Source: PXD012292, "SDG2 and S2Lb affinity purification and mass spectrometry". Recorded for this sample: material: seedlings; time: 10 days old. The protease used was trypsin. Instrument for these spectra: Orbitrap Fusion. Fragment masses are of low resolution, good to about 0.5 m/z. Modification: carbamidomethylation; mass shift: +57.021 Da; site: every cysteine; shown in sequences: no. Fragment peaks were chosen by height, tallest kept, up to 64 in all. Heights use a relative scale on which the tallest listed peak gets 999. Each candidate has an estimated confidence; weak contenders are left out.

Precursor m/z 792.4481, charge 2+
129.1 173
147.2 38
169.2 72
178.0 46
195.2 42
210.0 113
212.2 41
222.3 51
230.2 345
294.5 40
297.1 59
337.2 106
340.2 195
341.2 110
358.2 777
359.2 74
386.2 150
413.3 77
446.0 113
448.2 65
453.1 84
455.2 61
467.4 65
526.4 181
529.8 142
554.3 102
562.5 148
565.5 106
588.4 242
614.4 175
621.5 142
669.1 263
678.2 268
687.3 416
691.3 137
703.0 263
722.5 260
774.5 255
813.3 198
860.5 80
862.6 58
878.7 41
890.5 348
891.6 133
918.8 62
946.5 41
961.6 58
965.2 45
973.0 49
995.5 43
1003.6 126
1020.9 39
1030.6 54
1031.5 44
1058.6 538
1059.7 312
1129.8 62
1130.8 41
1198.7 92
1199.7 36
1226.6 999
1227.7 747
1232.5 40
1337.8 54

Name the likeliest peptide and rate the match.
{"TKQPAPAPAPAPAPAAK": "very strong, 99%"}

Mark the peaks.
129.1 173 y1-H2O+
147.2 38 y1+
169.2 72 none
178.0 46 none
195.2 42 none
210.0 113 none
212.2 41 b2-H2O+
222.3 51 none
230.2 345 b2+
294.5 40 none
297.1 59 none
337.2 106 none
340.2 195 b3-H2O+
341.2 110 none
358.2 777 b3+
359.2 74 b3+ 13C
386.2 150 y4+
413.3 77 none
446.0 113 y10++
448.2 65 none
453.1 84 none
455.2 61 b4+
467.4 65 none
526.4 181 b5+
529.8 142 y12++
554.3 102 y6+
562.5 148 none
565.5 106 y13++
588.4 242 none
614.4 175 none
621.5 142 none
669.1 263 none
678.2 268 y15++
687.3 416 none
691.3 137 none
703.0 263 none
722.5 260 y8+
774.5 255 b8-NH3+
813.3 198 none
860.5 80 none
862.6 58 b9+
878.7 41 none
890.5 348 y10+
891.6 133 y10+ 13C
918.8 62 none
946.5 41 none
961.6 58 y11+
965.2 45 none
973.0 49 none
995.5 43 none
1003.6 126 none
1020.9 39 none
1030.6 54 b11+
1031.5 44 b11+ 13C
1058.6 538 y12+
1059.7 312 y12+ 13C
1129.8 62 none
1130.8 41 none
1198.7 92 b13+
1199.7 36 b13+ 13C
1226.6 999 y14+
1227.7 747 y14+ 13C
1232.5 40 none
1337.8 54 y15-NH3+